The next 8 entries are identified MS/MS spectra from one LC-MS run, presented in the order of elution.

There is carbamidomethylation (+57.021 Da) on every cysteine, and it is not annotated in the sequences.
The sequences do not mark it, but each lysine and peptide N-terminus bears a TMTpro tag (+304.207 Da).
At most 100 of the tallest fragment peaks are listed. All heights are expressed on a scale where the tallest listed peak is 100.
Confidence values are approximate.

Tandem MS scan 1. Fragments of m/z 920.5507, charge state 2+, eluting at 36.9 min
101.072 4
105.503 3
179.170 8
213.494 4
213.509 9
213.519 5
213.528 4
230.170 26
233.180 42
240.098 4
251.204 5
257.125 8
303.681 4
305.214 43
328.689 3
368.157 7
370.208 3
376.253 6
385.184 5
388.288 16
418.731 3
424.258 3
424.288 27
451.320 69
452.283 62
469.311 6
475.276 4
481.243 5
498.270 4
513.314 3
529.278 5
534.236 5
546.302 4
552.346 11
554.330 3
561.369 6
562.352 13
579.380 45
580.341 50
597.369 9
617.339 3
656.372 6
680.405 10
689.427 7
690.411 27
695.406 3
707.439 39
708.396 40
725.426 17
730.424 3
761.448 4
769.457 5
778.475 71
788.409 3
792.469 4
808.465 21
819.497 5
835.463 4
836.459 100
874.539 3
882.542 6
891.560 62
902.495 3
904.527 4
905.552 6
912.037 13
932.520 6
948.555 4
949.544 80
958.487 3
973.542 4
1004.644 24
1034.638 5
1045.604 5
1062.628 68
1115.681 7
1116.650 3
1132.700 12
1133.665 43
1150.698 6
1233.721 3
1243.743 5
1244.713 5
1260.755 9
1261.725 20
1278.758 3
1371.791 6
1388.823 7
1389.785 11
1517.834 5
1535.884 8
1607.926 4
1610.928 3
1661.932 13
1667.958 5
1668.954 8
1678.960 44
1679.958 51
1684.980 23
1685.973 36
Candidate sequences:
  FQQQILAQQK (99%)
Elemental formula: C71[13C]14H140N18[15N]4O22 | Explained intensity: 68% | Protein match: Serine/threonine-protein kinase TAO3 (TAOK3, Q9H2K8) | Observed mass: 1839.087 Da
Matched peaks: {"101.072": "imm Q", "257.125": "int(QQ)", "305.214": "whole tag", "370.208": "int(QQI)", "385.184": "int(QQQ)", "424.288": "a1", "451.320": "y1", "452.283": "b1", "498.270": "int(QQQI)", "552.346": "a2", "561.369": "y2-H2O", "562.352": "y2-NH3", "579.380": "y2", "580.341": "b2", "680.405": "a3", "689.427": "y3-H2O", "690.411": "y3-NH3", "707.439": "y3", "708.396": "b3", "761.448": "y4-NH3", "778.475": "y4", "808.465": "a4", "836.459": "b4", "874.539": "y5-NH3", "891.560": "y5", "912.037": "precursor-NH3++", "932.520": "b5-NH3", "949.544": "b5", "1004.644": "y6", "1034.638": "a6", "1045.604": "b6-NH3", "1062.628": "b6", "1115.681": "y7-NH3", "1132.700": "y7", "1133.665": "b7", "1233.721": "a8", "1243.743": "y8-NH3", "1260.755": "y8", "1261.725": "b8", "1388.823": "y9", "1389.785": "b9"}

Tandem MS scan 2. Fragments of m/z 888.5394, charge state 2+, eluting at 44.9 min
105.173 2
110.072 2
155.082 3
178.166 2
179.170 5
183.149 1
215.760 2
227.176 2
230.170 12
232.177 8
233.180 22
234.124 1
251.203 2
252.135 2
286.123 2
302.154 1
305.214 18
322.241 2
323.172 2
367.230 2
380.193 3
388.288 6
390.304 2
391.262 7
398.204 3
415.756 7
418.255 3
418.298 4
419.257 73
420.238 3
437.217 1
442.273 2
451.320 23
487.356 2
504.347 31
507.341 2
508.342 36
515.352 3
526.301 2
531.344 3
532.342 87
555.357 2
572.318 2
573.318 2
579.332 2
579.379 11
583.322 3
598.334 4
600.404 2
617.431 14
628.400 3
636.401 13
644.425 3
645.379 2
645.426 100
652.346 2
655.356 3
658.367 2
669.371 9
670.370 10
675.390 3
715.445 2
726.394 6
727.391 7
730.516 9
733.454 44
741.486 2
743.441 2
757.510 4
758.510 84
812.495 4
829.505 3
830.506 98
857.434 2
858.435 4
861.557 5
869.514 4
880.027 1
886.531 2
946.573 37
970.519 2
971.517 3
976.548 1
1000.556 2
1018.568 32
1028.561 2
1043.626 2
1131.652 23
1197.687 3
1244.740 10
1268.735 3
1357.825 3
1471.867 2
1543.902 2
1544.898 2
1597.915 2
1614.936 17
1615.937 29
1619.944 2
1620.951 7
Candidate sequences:
  NIILMGPPGAGK (99%)
Elemental formula: C68[13C]14H140N16[15N]4O20S | Explained intensity: 75% | Protein match: Threonine synthase-like 1 (THNSL1, Q8IYQ7) | Observed mass: 1775.064 Da
Matched peaks: {"155.082": "int(GP)", "227.176": "int(II)", "252.135": "int(GPP)", "286.123": "int(MGP)", "302.154": "int(LMG)", "305.214": "whole tag", "323.172": "int(PPGA)", "380.193": "int(PPGAG)", "391.262": "a1", "415.756": "y6++", "419.257": "b1", "451.320": "y1", "504.347": "a2", "508.342": "y2", "532.342": "b2", "579.379": "y3", "617.431": "a3", "628.400": "b3-NH3", "636.401": "y4", "645.426": "b3", "730.516": "a4", "733.454": "y5", "741.486": "b4-NH3", "758.510": "b4", "830.506": "y6", "880.027": "precursor-NH3++", "946.573": "b6", "1018.568": "y8", "1043.626": "b7", "1131.652": "y9", "1244.740": "y10", "1268.735": "b10", "1357.825": "y11"}

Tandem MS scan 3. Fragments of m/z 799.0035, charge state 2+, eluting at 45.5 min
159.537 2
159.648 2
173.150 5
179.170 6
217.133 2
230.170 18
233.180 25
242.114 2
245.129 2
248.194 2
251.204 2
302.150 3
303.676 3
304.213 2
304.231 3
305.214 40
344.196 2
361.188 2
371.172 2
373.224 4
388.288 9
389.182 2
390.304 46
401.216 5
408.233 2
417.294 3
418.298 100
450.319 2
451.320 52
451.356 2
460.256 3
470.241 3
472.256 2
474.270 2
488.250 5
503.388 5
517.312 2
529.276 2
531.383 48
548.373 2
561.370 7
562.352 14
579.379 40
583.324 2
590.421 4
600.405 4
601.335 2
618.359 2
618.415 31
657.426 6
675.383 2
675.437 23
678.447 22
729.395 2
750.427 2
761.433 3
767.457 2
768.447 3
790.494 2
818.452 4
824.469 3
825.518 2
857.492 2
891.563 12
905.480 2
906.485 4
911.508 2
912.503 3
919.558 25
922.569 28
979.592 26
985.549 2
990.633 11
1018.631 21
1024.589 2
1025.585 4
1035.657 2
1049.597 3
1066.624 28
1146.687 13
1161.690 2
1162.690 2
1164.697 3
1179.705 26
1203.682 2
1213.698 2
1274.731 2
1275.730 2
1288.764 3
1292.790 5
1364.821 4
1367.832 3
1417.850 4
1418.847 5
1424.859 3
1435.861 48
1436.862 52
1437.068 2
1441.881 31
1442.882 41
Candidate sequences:
  ILSGPFVQK (99%)
Elemental formula: C63[13C]14H127N13[15N]4O18 | Explained intensity: 64% | Protein match: Trifunctional purine biosynthetic protein adenosine-3 (GART, P22102) | Observed mass: 1595.992 Da
Matched peaks: {"217.133": "int(PF-CO)", "242.114": "int(SGP)", "245.129": "int(PF)", "302.150": "int(GPF)", "305.214": "whole tag", "344.196": "int(PFV)", "389.182": "int(SGPF)", "390.304": "a1", "401.216": "int(GPFV)", "418.298": "b1", "451.320": "y1", "472.256": "int(PFVQ)", "503.388": "a2", "531.383": "b2", "561.370": "y2-H2O", "562.352": "y2-NH3", "579.379": "y2", "590.421": "a3", "600.405": "b3-H2O", "618.415": "b3", "657.426": "b4-H2O", "675.437": "b4", "678.447": "y3", "790.494": "precursor-NH3++", "825.518": "y4", "891.563": "a6", "919.558": "b6", "922.569": "y5", "979.592": "y6", "990.633": "a7", "1018.631": "b7", "1049.597": "y7-NH3", "1066.624": "y7", "1146.687": "b8", "1161.690": "y8-H2O", "1162.690": "y8-NH3", "1179.705": "y8"}

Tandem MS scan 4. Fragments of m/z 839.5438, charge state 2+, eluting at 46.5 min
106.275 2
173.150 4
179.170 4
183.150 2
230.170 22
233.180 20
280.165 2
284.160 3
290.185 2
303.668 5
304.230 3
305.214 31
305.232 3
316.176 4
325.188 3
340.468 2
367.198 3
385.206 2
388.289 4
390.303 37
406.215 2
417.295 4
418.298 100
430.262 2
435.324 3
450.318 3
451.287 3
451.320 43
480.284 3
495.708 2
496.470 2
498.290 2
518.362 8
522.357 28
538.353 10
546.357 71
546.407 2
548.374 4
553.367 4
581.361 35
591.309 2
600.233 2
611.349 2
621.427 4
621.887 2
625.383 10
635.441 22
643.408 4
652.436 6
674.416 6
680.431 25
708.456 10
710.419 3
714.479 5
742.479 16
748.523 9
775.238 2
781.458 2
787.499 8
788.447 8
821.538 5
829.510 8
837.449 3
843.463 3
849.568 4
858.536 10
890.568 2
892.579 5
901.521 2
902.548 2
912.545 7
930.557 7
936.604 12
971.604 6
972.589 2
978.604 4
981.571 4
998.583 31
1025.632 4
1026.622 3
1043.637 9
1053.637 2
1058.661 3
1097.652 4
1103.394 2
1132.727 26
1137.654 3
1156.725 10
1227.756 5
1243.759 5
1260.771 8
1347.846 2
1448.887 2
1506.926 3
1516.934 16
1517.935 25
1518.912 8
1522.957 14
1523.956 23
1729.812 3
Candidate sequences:
  LQPVSTILAK (99%)
Elemental formula: C65[13C]14H138N14[15N]4O20 | Explained intensity: 52% | Protein match: Probable helicase with zinc finger domain (HELZ, P42694) | Observed mass: 1677.073 Da
Matched peaks: {"284.160": "int(PVS)", "305.214": "whole tag", "325.188": "int(QPV)", "385.206": "int(PVST)", "390.303": "a1", "418.298": "b1", "451.320": "y1", "498.290": "int(PVSTI)", "518.362": "a2", "522.357": "y2", "546.357": "b2", "621.887": "y9-H2O++", "635.441": "y3", "643.408": "b3", "714.479": "a4", "742.479": "b4", "748.523": "y4", "829.510": "b5", "849.568": "y5", "912.545": "b6-H2O", "930.557": "b6", "936.604": "y6", "1025.632": "b7-H2O", "1026.622": "b7-NH3", "1043.637": "b7", "1132.727": "y8", "1156.725": "b8", "1227.756": "b9", "1243.759": "y9-NH3"}
Likely interfering peptide: IQQLAISGLK/2 at m/z 840.04, with y3 621.427, b3 674.416, y4 708.456, b4 787.499, y5 821.538, b5 858.536, y6 892.579

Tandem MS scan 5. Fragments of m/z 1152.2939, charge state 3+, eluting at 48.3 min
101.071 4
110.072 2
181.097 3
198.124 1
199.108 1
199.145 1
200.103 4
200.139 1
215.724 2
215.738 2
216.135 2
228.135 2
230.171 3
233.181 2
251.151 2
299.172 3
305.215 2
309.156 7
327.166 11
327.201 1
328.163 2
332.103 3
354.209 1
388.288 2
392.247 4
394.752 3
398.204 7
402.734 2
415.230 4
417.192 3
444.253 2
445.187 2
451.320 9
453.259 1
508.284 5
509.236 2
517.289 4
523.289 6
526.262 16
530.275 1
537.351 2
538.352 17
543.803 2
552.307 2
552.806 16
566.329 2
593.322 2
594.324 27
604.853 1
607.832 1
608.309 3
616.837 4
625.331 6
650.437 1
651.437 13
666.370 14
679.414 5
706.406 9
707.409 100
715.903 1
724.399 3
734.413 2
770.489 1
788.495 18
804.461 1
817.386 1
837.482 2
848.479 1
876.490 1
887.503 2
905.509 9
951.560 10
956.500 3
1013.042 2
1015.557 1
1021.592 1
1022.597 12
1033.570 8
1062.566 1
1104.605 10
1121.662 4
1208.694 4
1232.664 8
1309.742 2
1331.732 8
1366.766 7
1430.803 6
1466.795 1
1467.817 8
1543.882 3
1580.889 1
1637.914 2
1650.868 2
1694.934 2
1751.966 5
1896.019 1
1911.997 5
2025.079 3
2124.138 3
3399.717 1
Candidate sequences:
  SMALPTQAQVVICGGGITGTSVAYHLSK (99%)
Elemental formula: C139[13C]14H254N36[15N]4O45S2 | Explained intensity: 79% | Protein match: Pyruvate dehydrogenase phosphatase regulatory subunit, mitochondrial (PDPR, Q8NCN5) | Observed mass: 3453.860 Da
Matched peaks: {"101.071": "imm Q", "110.072": "imm H", "181.097": "int(PT-H2O)", "199.108": "int(PT)", "199.145": "int(VV)", "200.103": "int(QA)", "200.139": "int(QV-CO)", "228.135": "int(QV)", "251.151": "int(HL)", "299.172": "int(AQV)", "305.215": "whole tag", "309.156": "int(PTQ-H2O)", "327.166": "int(PTQ)", "327.201": "int(QVV)", "328.163": "int(QAQ)", "332.103": "int(CGGG)", "392.247": "b1", "394.752": "y4++", "398.204": "int(PTQA)", "451.320": "y1", "523.289": "b2", "526.262": "int(PTQAQ)", "538.352": "y2", "566.329": "a3", "594.324": "b3", "604.853": "y8++", "625.331": "int(PTQAQV)", "651.437": "y3", "679.414": "a4", "707.409": "b4", "734.413": "y11++", "770.489": "y4-H2O", "788.495": "y4", "804.461": "b5", "876.490": "y15++", "887.503": "b6-H2O", "905.509": "b6", "951.560": "y5", "956.500": "y16++", "1013.042": "y17++", "1015.557": "b7-H2O", "1022.597": "y6", "1033.570": "b7", "1062.566": "y18++", "1104.605": "b8", "1121.662": "y7", "1208.694": "y8", "1232.664": "b9", "1309.742": "y9", "1331.732": "b10", "1366.766": "y10", "1430.803": "b11", "1466.795": "y26++", "1467.817": "y11", "1543.882": "b12", "1580.889": "y12", "1637.914": "y13", "1694.934": "y14", "1751.966": "y15", "1911.997": "y16", "2025.079": "y17", "2124.138": "y18"}

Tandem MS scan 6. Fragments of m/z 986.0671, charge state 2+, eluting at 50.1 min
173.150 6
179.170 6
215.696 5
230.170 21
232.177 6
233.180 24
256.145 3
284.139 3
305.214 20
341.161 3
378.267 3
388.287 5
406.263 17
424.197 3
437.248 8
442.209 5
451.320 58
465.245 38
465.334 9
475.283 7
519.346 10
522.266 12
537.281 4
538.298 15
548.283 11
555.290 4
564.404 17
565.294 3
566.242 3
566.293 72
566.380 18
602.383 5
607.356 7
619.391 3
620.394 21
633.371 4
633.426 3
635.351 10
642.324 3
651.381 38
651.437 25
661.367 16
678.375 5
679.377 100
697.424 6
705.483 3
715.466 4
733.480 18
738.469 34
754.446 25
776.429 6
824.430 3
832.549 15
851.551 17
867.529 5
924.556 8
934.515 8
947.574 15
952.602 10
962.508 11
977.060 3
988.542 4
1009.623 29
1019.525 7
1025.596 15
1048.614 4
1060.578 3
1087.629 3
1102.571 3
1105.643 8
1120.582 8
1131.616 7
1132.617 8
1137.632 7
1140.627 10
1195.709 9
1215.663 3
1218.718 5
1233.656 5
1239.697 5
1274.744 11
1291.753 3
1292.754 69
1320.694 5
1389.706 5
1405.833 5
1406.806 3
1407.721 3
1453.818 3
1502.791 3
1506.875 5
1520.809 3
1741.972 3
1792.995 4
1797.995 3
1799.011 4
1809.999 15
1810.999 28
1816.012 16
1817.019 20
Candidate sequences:
  CTLPWGTLSSLK (99%)
Elemental formula: C77[13C]14H149N17[15N]4O24S | Explained intensity: 58% | Protein match: Lysine-specific demethylase RSBN1L (RSBN1L, Q6PCB5) | Observed mass: 1970.120 Da
Matched peaks: {"256.145": "int(PW-CO)", "284.139": "int(PW)", "305.214": "whole tag", "341.161": "int(PWG)", "437.248": "a1", "442.209": "int(PWGT)", "451.320": "y1", "465.245": "b1", "538.298": "a2", "548.283": "b2-H2O", "555.290": "int(PWGTL)", "564.404": "y2", "566.293": "b2", "633.426": "y3-H2O", "642.324": "int(PWGTLS)", "651.381": "a3", "651.437": "y3", "661.367": "b3-H2O", "679.377": "b3", "738.469": "y4", "776.429": "b4", "851.551": "y5", "934.515": "a5", "952.602": "y6", "962.508": "b5", "977.060": "precursor-H2O++", "1009.623": "y7", "1019.525": "b6", "1102.571": "b7-H2O", "1120.582": "b7", "1195.709": "y8", "1233.656": "b8", "1274.744": "y9-H2O", "1292.754": "y9", "1320.694": "b9", "1389.706": "b10-H2O", "1405.833": "y10", "1407.721": "b10", "1502.791": "b11-H2O", "1506.875": "y11", "1520.809": "b11"}

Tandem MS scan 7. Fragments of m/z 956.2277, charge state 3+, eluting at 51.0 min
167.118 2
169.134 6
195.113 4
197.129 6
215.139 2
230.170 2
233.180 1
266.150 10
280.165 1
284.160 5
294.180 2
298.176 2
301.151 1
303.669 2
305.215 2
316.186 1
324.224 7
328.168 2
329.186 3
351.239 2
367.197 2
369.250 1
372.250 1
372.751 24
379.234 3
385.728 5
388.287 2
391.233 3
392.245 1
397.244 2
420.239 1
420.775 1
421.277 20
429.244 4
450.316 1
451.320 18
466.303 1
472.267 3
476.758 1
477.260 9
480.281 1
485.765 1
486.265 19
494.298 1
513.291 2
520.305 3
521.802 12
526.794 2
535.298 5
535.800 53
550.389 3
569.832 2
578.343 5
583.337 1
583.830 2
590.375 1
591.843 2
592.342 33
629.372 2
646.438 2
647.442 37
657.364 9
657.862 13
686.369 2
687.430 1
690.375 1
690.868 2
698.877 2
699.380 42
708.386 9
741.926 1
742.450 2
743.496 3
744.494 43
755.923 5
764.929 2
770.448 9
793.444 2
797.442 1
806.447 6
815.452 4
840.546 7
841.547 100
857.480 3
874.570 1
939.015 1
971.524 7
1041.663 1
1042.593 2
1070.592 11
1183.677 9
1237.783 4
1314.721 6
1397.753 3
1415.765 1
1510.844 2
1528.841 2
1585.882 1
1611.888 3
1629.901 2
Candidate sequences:
  SQHLSNVLMTLTPVSLPPPVK (99%)
Elemental formula: C118[13C]14H222N28[15N]4O35S | Explained intensity: 88% | Protein match: Glucocorticoid modulatory element-binding protein 2 (GMEB2, Q9UKD1) | Observed mass: 2865.661 Da
Matched peaks: {"167.118": "int(PP-CO)", "169.134": "int(PV-CO)", "195.113": "int(PP)", "197.129": "int(PV)", "215.139": "int(TL)", "266.150": "int(PVS-H2O)", "280.165": "int(TPV-H2O)", "284.160": "int(PVS)", "294.180": "int(PPV)", "298.176": "int(TPV)", "301.151": "int(SNV)", "305.215": "whole tag", "316.186": "int(TLT)", "324.224": "y3++", "329.186": "b3++", "372.751": "y4++", "385.728": "b4++", "391.233": "int(PPPV)", "392.245": "b1", "397.244": "int(PVSL)", "420.239": "b5-H2O++", "421.277": "y5++", "429.244": "b5++", "451.320": "y1", "477.260": "b6-H2O++", "486.265": "b6++", "494.298": "int(PVSLP)", "520.305": "b2", "526.794": "b7-H2O++", "535.800": "b7++", "550.389": "y2", "583.337": "b8-H2O++", "583.830": "b8-NH3++", "592.342": "b8++", "629.372": "a3", "647.442": "y3", "657.364": "b3", "657.862": "b9++", "699.380": "b10-H2O++", "708.386": "b10++", "742.450": "a4", "744.494": "y4", "755.923": "b11-H2O++", "764.929": "b11++", "770.448": "b4", "806.447": "b12-H2O++", "815.452": "b12++", "841.547": "y5", "857.480": "b5", "971.524": "b6", "1041.663": "y7", "1042.593": "a7", "1070.592": "b7", "1183.677": "b8", "1237.783": "y9", "1314.721": "b9", "1397.753": "b10-H2O", "1415.765": "b10", "1510.844": "b11-H2O", "1528.841": "b11", "1611.888": "b12-H2O", "1629.901": "b12"}

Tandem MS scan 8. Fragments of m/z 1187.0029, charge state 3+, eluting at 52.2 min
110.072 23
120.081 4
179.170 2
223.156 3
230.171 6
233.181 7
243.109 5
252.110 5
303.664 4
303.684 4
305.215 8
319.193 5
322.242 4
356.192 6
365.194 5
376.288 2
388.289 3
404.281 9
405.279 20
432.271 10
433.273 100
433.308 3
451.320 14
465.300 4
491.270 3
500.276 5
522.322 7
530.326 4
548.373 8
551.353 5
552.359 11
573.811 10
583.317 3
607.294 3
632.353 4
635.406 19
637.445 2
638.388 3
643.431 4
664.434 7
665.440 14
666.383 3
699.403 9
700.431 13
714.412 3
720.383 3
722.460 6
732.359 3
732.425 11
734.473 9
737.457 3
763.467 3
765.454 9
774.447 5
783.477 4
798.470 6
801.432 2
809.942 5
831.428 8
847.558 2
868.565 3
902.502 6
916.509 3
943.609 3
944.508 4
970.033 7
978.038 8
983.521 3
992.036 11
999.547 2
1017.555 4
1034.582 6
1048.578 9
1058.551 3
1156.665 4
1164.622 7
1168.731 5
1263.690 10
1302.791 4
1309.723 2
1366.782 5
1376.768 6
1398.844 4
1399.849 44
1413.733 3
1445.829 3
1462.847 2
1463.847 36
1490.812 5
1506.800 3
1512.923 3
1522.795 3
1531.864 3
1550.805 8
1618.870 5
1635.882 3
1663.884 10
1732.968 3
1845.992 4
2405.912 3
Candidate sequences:
  QPPSTTTFVLNQINHLPPLGSTIVM(ox)TK (99%)
Elemental formula: C148[13C]14H266N36[15N]4O46S | Explained intensity: 59% | Protein match: Protein strawberry notch homolog 1 (SBNO1, A3KN83) | Observed mass: 3557.987 Da
Matched peaks: {"110.072": "imm H", "120.081": "imm F", "243.109": "int(NQ)", "252.110": "int(NH)", "305.215": "whole tag", "356.192": "int(LNQ)", "365.194": "int(INH)", "405.279": "a1", "433.273": "b1", "433.308": "y1-H2O", "451.320": "y1", "530.326": "b2", "635.406": "y3-CH4SO", "699.403": "y3", "700.431": "y11-CH4SO++", "714.412": "b4", "732.425": "y11++", "734.473": "y4-CH4SO", "798.470": "y4", "847.558": "y5-CH4SO", "916.509": "b6", "983.521": "b15-NH3++", "992.036": "b15++", "999.547": "b7-H2O", "1017.555": "b7", "1048.578": "b16++", "1156.665": "y8", "1164.622": "b8", "1263.690": "b9", "1302.791": "y10-CH4SO", "1366.782": "y10", "1376.768": "b10", "1399.849": "y11-CH4SO", "1445.829": "y11-H2O", "1463.847": "y11", "1490.812": "b11", "1512.923": "y12-CH4SO", "1618.870": "b12", "1845.992": "b14"}

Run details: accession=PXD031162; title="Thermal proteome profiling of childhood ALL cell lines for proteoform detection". The sample was taken from Homo sapiens. Thermal proteome profiling of 20 childhood B cell precursor acute lymphoblastic leukemia cell lines was used to detect functional proteoform groups from peptide melting curves and to link proteoform thermal stability to drug sensitivity. Each TMTpro 16-plex set combines eight heating temperatures (41–63 °C) of two cell lines and was deeply fractionated by HiRIEF before LC-MS/MS. Recorded for this sample: material: cells; health: childhood B cell precursor acute lymphoblastic leukemia; extract: soluble protein after heat treatment; fraction: 56. Proteins were digested with trypsin. Fragment spectra were generated by HCD and measured on Q Exactive HF.